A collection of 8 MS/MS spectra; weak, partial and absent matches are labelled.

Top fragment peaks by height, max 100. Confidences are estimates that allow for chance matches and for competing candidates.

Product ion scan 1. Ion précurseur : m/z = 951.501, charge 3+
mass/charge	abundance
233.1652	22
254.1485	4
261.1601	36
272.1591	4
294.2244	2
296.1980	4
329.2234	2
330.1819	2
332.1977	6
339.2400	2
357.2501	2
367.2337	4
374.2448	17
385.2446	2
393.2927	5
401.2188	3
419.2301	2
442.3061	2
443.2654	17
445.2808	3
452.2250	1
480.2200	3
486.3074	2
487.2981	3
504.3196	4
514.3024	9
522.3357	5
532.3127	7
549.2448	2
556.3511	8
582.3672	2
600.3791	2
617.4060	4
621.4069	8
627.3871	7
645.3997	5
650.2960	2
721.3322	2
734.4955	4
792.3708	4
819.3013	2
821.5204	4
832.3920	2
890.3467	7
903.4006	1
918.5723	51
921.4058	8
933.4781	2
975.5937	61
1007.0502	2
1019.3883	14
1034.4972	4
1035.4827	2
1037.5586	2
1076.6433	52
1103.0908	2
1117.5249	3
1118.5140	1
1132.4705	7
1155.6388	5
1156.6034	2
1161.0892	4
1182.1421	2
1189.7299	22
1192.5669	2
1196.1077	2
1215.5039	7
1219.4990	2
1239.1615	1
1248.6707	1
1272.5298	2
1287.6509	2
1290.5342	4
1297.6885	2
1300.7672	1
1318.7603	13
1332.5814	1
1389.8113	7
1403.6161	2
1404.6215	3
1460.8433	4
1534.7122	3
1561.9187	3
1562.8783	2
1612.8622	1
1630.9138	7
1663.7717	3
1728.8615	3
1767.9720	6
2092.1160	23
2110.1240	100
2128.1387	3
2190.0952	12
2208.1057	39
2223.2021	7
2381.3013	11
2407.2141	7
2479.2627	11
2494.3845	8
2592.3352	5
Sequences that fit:
1. LFLASLPGSTHS(ph)TAAELTGPSLVEVLR(+6) (possible, 55%)
2. LFLASLPGSTHST(ph)AAELTGPSLVEVLR(+6) (possible, 40%)
Fragment assignments for the leading candidate:
233.1652: a2
254.1485: int(LAS-H2O)
261.1601: b2
272.1591: int(LAS)
294.2244: y2
332.1977: int(FLA)
374.2448: b3
385.2446: int(LASL)
393.2927: y3
419.2301: int(FLAS)
445.2808: b4
480.2200: int(PGSTH)
504.3196: y4-H2O
514.3024: b5-H2O
522.3357: y4
532.3127: b5
617.4060: a6
621.4069: y5
627.3871: b6-H2O
645.3997: b6
734.4955: y6
821.5204: y7
832.3920: b16²⁺
918.5723: y8
933.4781: y17²⁺
975.5937: y9
1007.0502: y20-H3PO4²⁺
1076.6433: y10
1155.6388: y23-H3PO4²⁺
1161.0892: y22²⁺
1189.7299: y11
1196.1077: y23-NH3²⁺
1300.7672: y12-H2O
1318.7603: y12
1389.8113: y13
1460.8433: y14
1630.9138: y16-H3PO4
1663.7717: b16
1767.9720: y17-H3PO4
2110.1240: y21-H3PO4
2190.0952: y21-H2O
2208.1057: y21
2223.2021: y22-H3PO4
2381.3013: y24-H3PO4
2479.2627: y24
2494.3845: y25-H3PO4
2592.3352: y25

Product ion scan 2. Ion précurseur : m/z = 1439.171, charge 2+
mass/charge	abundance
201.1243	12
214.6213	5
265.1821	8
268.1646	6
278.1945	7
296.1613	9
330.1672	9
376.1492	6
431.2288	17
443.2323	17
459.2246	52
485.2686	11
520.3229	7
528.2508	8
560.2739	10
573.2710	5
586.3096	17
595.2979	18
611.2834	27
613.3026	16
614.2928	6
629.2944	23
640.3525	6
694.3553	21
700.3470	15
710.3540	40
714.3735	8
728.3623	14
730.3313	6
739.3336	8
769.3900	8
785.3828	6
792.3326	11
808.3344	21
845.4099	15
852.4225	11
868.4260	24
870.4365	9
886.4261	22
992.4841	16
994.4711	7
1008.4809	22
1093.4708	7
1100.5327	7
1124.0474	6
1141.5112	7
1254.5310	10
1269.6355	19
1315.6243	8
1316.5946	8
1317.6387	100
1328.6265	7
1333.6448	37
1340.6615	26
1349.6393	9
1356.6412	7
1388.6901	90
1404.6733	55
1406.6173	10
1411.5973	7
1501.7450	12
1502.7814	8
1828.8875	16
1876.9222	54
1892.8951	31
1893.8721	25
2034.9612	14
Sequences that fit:
1. QLAYST(ph)VGTPDYIAPEVFMQTGYNK(+4) (possible, 45%)
2. QLAYS(ph)TVGTPDYIAPEVFMQTGYNK(+4) (unlikely, 35%)
3. QLAY(ph)STVGTPDYIAPEVFMQTGYNK(+4) (unlikely, 10%)
4. QLAYSTVGT(ph)PDYIAPEVFMQTGYNK(+4) (unlikely, 5%)
Fragment assignments for the leading candidate:
265.1821: y2
296.1613: b3-NH3
376.1492: int(PDY)
459.2246: b4-NH3
485.2686: y4
560.2739: int(PDYIA)
586.3096: y5
714.3735: y6
845.4099: y7
992.4841: y8
1269.6355: y23-H3PO4²⁺
1317.6387: y11
1388.6901: y12
1501.7450: y13
1876.9222: y16
2034.9612: y18

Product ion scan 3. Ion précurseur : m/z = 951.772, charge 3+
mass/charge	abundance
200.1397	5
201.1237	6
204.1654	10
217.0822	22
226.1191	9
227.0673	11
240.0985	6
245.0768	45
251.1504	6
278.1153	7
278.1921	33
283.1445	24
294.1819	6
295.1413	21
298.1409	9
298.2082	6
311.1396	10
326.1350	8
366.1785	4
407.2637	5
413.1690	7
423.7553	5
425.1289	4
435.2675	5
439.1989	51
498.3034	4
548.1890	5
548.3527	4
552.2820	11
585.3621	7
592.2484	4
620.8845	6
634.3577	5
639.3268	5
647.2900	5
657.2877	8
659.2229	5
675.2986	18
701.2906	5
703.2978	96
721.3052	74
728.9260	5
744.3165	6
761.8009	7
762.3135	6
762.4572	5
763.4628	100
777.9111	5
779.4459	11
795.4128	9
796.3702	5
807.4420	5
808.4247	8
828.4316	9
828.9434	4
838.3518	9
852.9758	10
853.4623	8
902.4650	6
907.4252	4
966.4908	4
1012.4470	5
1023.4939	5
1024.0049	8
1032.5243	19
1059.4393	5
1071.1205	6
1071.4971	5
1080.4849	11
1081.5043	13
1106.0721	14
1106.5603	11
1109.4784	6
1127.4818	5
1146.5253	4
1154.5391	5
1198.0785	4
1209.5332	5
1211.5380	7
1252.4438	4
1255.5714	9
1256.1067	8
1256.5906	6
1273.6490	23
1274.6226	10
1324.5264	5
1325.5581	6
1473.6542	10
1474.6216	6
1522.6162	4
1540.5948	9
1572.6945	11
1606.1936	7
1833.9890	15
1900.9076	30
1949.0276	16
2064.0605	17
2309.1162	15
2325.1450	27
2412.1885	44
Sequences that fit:
1. EDVSNFDDEFTSEAPILT(ph)PPR(+6)EPR(+6) (confident, 99%)
Mods: phosphorylation on T18, a heavy SILAC label on R21 and a heavy SILAC label on R24
Fragment assignments:
217.0822: a2
227.0673: b2-H2O
245.0768: b2
278.1921: y2
298.1409: int(EAP)
326.1350: b3-H2O
413.1690: b4-H2O
423.7553: y7-H3PO4²⁺
585.3621: y10-H3PO4²⁺
620.8845: y11-H3PO4²⁺
634.3577: y10²⁺
728.9260: y13-H3PO4²⁺
763.4628: y6
777.9111: y13²⁺
779.4459: y14-H3PO4²⁺
828.4316: y14²⁺
852.9758: y15-H3PO4²⁺
966.4908: y16²⁺
1024.0049: y17²⁺
1032.5243: y18-H3PO4²⁺
1081.5043: y18²⁺
1106.0721: y19-H3PO4²⁺
1146.5253: y19-NH3²⁺
1255.5714: y21²⁺
1833.9890: y16-H3PO4
1949.0276: y17-H3PO4
2064.0605: y18-H3PO4
2309.1162: y19
2325.1450: y20-H3PO4
2412.1885: y21-H3PO4

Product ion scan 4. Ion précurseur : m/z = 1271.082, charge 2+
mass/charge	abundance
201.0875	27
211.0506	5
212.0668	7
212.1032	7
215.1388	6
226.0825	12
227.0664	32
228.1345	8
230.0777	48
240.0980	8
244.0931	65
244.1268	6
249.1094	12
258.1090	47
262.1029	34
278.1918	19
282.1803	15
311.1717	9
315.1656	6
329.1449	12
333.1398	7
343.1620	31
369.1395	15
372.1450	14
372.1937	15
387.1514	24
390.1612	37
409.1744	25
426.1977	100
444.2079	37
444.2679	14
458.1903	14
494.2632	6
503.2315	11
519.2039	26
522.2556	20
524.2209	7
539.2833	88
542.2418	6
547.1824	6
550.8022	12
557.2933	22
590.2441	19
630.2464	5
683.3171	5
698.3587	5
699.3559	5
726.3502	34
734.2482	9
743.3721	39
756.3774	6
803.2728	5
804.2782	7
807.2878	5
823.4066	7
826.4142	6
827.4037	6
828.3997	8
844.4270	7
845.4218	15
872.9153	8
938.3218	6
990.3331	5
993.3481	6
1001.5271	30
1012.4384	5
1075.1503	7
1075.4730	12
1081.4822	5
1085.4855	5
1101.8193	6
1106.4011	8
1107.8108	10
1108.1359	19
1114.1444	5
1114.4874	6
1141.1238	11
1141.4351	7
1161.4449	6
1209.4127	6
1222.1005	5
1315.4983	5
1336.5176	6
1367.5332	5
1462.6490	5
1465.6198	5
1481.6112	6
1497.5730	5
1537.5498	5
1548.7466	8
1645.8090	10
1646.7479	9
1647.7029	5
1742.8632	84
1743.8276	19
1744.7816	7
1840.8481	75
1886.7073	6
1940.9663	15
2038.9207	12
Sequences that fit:
1. SGVQMPTPPPSGYNAWDTLPS(ph)PR(+6) (confident, 98%)
Mods: phosphorylation on S21 and a heavy SILAC label on R23
Fragment assignments:
244.1268: b3
278.1918: y2
372.1937: b4
444.2679: y4-H3PO4
503.2315: b5
542.2418: y4
683.3171: b7-H2O
726.3502: y13-H3PO4²⁺
756.3774: y6
823.4066: y15-H3PO4²⁺
1085.4855: y19²⁺
1222.1005: p-H3PO4²⁺
1462.6490: y12
1548.7466: y14-H3PO4
1645.8090: y15-H3PO4
1646.7479: y14
1742.8632: y16-H3PO4
1840.8481: y16
1940.9663: y18-H3PO4
2038.9207: y18

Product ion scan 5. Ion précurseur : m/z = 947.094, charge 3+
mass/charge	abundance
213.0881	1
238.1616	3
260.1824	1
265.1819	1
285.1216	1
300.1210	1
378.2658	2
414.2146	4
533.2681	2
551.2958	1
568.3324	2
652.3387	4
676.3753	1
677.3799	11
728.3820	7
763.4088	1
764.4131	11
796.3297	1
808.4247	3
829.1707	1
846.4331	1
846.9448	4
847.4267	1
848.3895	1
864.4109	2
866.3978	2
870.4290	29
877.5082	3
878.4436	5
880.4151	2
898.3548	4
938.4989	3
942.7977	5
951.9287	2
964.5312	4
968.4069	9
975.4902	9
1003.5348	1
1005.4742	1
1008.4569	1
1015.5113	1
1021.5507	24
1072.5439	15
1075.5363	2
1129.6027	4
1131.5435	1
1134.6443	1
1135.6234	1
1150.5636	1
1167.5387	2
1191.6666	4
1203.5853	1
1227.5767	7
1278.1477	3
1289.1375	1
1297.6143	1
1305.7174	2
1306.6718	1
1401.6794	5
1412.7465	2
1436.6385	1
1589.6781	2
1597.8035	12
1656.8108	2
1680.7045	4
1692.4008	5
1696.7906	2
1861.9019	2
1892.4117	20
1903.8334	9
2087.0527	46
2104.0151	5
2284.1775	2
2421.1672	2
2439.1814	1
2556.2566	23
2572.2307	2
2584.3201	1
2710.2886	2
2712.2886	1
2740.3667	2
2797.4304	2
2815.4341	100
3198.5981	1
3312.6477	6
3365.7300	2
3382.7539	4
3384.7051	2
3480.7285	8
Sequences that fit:
1. S(ph)SQGTESGK(+4)DSEQENGLGSLSPSDLNK(+4) (unlikely, 30%)
2. SSQGT(ph)ESGK(+4)DSEQENGLGSLSPSDLNK(+4) (unlikely, 20%)
3. SS(ph)QGTESGK(+4)DSEQENGLGSLSPSDLNK(+4) (unlikely, 15%)
4. SSQGTES(ph)GK(+4)DSEQENGLGSLSPSDLNK(+4) (unlikely, 15%)
Fragment assignments for the leading candidate:
265.1819: y2
285.1216: b3-H3PO4
378.2658: y3
677.3799: y6
764.4131: y7
846.4331: y16²⁺
848.3895: b9-H3PO4
877.5082: y8
964.5312: y9
1003.5348: y10-H2O
1021.5507: y10
1134.6443: y11
1191.6666: y12
1305.7174: y13
1436.6385: b14-H3PO4
2439.1814: y24-H2O

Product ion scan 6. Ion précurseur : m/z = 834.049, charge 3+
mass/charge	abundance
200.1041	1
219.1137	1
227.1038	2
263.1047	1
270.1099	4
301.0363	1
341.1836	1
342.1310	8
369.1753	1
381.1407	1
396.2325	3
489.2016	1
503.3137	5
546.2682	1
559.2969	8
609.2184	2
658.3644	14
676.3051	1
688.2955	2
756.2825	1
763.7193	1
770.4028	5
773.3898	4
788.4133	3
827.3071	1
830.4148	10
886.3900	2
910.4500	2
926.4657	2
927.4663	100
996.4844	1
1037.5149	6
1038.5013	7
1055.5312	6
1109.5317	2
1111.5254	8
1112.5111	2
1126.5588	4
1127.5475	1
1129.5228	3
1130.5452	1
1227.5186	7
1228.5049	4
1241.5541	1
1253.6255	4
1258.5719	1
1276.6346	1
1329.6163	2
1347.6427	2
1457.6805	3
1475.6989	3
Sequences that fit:
1. K(+4)EQISS(ph)EPEDFAQPGDVYSQR(+6) (possible, 55%)
2. K(+4)EQIS(ph)SEPEDFAQPGDVYSQR(+6) (possible, 45%)
Fragment assignments for the leading candidate:
200.1041: int(AQ)
219.1137: int(FA)
227.1038: int(EP)
263.1047: int(DF)
270.1099: int(PGD)
342.1310: int(PED)
396.2325: y3
489.2016: int(PEDF)
503.3137: b4
559.2969: y4
658.3644: y5
688.2955: int(PEDFAQ)
773.3898: y6
788.4133: b7-H3PO4
830.4148: y7
886.3900: b7
910.4500: y8-NH3
927.4663: y8
1037.5149: y9-H2O
1038.5013: y9-NH3
1055.5312: y9
1109.5317: y10-NH3
1111.5254: b20-H3PO4²⁺
1126.5588: y10
1129.5228: b10-H3PO4
1227.5186: b10
1347.6427: b12-H3PO4
1475.6989: b13-H3PO4

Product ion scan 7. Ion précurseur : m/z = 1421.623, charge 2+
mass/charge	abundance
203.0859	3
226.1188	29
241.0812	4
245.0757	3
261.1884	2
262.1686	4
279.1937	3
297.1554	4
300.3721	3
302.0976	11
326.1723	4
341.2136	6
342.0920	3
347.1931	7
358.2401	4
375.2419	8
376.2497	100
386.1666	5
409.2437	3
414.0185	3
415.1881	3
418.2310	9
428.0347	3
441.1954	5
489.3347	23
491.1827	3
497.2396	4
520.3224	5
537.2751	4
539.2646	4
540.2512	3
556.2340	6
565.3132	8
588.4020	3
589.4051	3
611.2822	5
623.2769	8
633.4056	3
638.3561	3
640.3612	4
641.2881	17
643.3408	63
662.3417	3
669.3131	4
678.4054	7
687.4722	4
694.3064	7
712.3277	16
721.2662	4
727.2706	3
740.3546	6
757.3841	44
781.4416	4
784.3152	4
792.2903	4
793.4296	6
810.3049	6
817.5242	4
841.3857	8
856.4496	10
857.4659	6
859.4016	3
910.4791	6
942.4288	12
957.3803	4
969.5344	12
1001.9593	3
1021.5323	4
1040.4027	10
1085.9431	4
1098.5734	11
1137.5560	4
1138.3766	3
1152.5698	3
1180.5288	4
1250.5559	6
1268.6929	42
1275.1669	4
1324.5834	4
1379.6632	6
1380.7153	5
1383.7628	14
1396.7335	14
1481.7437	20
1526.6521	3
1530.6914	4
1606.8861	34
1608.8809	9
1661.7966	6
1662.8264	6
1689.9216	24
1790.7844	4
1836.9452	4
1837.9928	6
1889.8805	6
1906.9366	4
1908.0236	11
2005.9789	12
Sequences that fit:
1. S(ph)SGTAS(ph)SVAFT(ph)PLQGLEIVNPQAAEK (possible, 55%)
2. S(ph)SGTASS(ph)VAFT(ph)PLQGLEIVNPQAAEK (unlikely, 30%)
Fragment assignments for the leading candidate:
297.1554: int(PQA)
347.1931: y3
386.1666: b5-H3PO4
418.2310: y4
643.3408: y6
740.3546: y7-NH3
757.3841: y7
810.3049: b9-H3PO4
856.4496: y8
957.3803: b10-H3PO4
969.5344: y9
1098.5734: y10
1138.3766: b11-H3PO4
1268.6929: y12
1396.7335: y13
1606.8861: y15
1689.9216: y16-H3PO4
1908.0236: y18-H3PO4
2005.9789: y18

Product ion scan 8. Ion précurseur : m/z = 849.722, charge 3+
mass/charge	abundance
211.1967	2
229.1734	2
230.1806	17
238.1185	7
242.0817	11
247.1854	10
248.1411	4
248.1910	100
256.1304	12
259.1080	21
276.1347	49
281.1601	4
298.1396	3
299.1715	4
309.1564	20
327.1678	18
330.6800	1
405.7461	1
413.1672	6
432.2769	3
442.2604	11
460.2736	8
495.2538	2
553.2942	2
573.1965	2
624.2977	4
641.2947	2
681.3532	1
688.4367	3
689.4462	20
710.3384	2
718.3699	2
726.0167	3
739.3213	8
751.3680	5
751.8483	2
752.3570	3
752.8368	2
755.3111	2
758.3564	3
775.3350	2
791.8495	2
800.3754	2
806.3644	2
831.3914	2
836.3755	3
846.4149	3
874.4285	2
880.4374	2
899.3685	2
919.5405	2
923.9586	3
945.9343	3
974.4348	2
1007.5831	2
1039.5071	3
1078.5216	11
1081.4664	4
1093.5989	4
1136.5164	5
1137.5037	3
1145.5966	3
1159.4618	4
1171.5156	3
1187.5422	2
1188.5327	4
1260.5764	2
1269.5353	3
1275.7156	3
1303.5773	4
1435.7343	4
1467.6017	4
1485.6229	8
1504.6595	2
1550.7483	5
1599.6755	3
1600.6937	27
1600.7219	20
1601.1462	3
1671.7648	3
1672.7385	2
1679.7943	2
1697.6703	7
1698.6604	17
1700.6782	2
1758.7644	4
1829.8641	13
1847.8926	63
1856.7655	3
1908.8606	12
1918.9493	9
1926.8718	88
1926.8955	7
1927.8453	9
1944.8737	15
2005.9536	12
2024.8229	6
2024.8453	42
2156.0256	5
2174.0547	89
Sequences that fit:
1. FQPASAPAEDC(cam)IS(ph)SSTEPK(+4)PDPK(+4) (probable, 95%)
Mods: carbamidomethylation on C11, phosphorylation on S13, a SILAC label on K19 and a SILAC label on K23
Fragment assignments:
230.1806: y2-H2O
238.1185: int(PAS-H2O)
248.1411: a2
248.1910: y2
256.1304: int(PAS)
259.1080: b2-NH3
276.1347: b2
298.1396: int(PAE)
327.1678: int(PASA)
413.1672: int(PAED)
442.2604: y4-H2O
460.2736: y4
495.2538: int(PASAPA)
573.1965: int(PAEDC(cam))
689.4462: y6
718.3699: y13-H3PO4²⁺
758.3564: y13-H2O²⁺
919.5405: y8
1093.5989: y10
1136.5164: y21²⁺
1260.5764: y11
1269.5353: b12-H2O
1275.7156: y12-H3PO4
1435.7343: y13-H3PO4
1550.7483: y14-H3PO4
1679.7943: y15-H3PO4
1847.8926: y17-H3PO4
1918.9493: y18-H3PO4
1927.8453: y17-H2O
2005.9536: y19-H3PO4
2174.0547: y21-H3PO4

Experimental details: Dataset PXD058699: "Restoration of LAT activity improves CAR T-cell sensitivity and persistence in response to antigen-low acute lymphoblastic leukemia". Organism(s): Homo sapiens. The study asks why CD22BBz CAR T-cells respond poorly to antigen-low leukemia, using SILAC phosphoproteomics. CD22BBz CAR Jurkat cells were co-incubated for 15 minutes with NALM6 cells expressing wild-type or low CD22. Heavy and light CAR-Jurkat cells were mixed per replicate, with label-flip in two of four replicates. enzyme=trypsin. Which instrument? Q Exactive HF-X. Fragment peaks have been charge-reduced to 1+ wherever their charge could be determined.